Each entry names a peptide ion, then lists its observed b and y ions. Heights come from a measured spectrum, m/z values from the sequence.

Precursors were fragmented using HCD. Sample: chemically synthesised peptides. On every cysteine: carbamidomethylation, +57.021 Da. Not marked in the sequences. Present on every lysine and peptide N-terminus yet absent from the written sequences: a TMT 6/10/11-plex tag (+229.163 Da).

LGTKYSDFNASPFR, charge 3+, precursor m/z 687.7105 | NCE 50
175.119 100 y1
322.187 6 y2
343.254 44 b1
400.276 22 b2
419.240 33 y3
429.794 17 b4++
501.323 16 b3
506.272 11 y4
511.326 8 b5++
554.842 5 b6++
577.309 13 y5
612.355 77 b7++
685.890 7 b8++
691.352 7 y6
742.911 11 b9++
838.421 45 y7
953.448 5 y8
1040.480 5 y9
1203.543 8 y10

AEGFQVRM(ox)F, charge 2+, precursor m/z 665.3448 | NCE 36
166.086 7 y1
301.207 21 b1
313.122 6 y2
430.250 28 b2
487.271 32 b3
509.288 68 b7++
568.291 4 y4
582.805 7 b8++
634.340 64 b4
762.398 100 b5
861.467 43 b6
900.440 6 y7
1029.482 4 y8

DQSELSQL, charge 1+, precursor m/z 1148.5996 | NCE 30
260.160 2 y2
345.197 39 b1
347.193 1 y3
473.256 31 b2
560.288 27 b3
689.330 100 b4
802.414 84 b5
804.410 2 y7
889.446 51 b6
1017.505 44 b7

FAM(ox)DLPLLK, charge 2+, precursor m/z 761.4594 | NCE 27
350.252 3 y4++
376.276 64 y1
377.239 43 b1
448.276 24 b2
489.360 21 y2
595.311 8 b3
602.444 4 y3
699.497 89 y4
710.338 100 b4
812.581 87 y5
823.422 42 b5
927.608 10 y6
1033.559 8 b7
1074.643 6 y7
1145.680 9 y8
1146.643 12 b8

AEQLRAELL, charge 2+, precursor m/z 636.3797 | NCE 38
132.102 12 y1
245.186 20 y2
301.207 26 b1
414.250 47 b5++
430.250 37 b2
449.769 11 b6++
514.290 100 b7++
558.308 66 b3
570.832 41 b8++
601.367 9 y5
671.393 30 b4
714.451 7 y6
842.509 21 y7
971.552 19 y8
1027.573 3 b7

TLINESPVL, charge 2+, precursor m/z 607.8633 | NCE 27
132.102 3 y1
231.170 4 y2
328.223 64 y3
415.255 6 y4
557.386 18 b3
671.429 12 b4
800.472 24 b5
887.504 100 b6
1083.625 3 b8

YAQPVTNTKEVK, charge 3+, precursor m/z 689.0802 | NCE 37
376.276 48 y1
393.234 41 b1
464.271 45 b2
475.344 24 y2
531.850 10 y5++
588.871 12 y6++
592.329 81 b3
604.387 14 y3
639.395 25 y7++
737.456 100 y9++
788.450 9 b5
795.948 13 b10++
801.485 9 y10++
837.004 26 y11++
845.482 7 b11++
889.498 9 b6
961.645 8 y4
1003.541 7 b7
1062.692 5 y5
1277.783 13 y7
1473.904 16 y9

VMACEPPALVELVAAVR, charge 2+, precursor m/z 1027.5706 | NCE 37
175.119 20 y1
274.187 3 y2
329.239 56 b1
345.224 4 y3
416.262 7 y4
460.279 43 b2
515.330 4 y5
531.316 28 b3
617.880 6 y12++
628.414 18 y6
691.347 31 b4
757.457 6 y7
820.389 60 b5
856.525 6 y8
917.442 8 b6
969.609 5 y9
1040.646 5 y10
1085.532 12 b8
1137.699 17 y11
1198.616 7 b9
1234.752 100 y12
1297.685 3 b10
1363.794 10 y13
1426.727 4 b11
1523.825 14 y14
1539.811 1 b12
1594.862 16 y15
1725.903 20 y16
1880.022 2 b16

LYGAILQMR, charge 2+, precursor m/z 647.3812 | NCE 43
175.119 60 y1
306.159 11 y2
343.254 41 b1
434.218 7 y3
506.318 20 b2
547.302 8 y4
563.339 54 b3
634.376 100 b4
660.386 4 y5
731.423 4 y6
747.460 40 b5
788.445 12 y7
860.544 7 b6
951.508 16 y8
988.603 2 b7

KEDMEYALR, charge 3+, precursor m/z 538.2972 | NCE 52
175.119 72 y1
288.203 9 y2
294.218 3 b1++
358.739 6 b2++
359.240 8 y3
416.252 100 b3++
481.773 10 b4++
522.303 14 y4
546.294 15 b5++
587.428 2 b1
651.346 2 y5
782.387 12 y6
831.498 6 b3
897.413 2 y7
962.538 1 b4
1026.456 2 y8
1091.581 1 b5

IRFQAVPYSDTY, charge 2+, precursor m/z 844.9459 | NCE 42
182.081 63 y1
283.129 49 y2
343.254 32 b1
398.156 2 y3
472.798 71 b6++
485.188 1 y4
499.355 35 b2
521.324 45 b7++
602.856 11 b8++
646.424 32 b3
703.885 15 b10++
745.304 5 y6
774.482 48 b4
845.519 100 b5
944.588 49 b6
1204.704 3 b8
1291.736 1 b9
1406.763 10 b10

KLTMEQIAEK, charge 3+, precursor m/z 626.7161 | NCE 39
294.218 15 b1++
350.760 13 b2++
376.276 46 y1
401.284 41 b3++
466.804 18 b4++
505.318 36 y2
531.325 60 b5++
576.355 85 y3
587.428 8 b1
595.354 100 b6++
651.896 22 b7++
687.415 15 b8++
689.440 27 y4
700.512 3 b2
751.936 4 b9++
801.560 6 b3
817.498 11 y5
932.600 4 b4
946.541 7 y6
1061.643 9 b5
1077.581 4 y7
1178.629 2 y8
1189.702 8 b6
1291.713 2 y9

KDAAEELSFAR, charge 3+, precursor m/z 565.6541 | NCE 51
175.119 89 y1
246.156 14 y2
294.218 6 b1++
351.731 100 b2++
387.250 29 b3++
393.224 11 y3
422.768 30 b4++
480.257 14 y4
487.290 63 b5++
551.811 37 b6++
587.428 3 b1
593.341 17 y5
608.353 2 b7++
702.455 13 b2
722.383 8 y6
773.492 7 b3
844.529 5 b4
851.426 4 y7
922.463 5 y8
973.572 8 b5
993.500 13 y9
1102.615 6 b6
1108.527 4 y10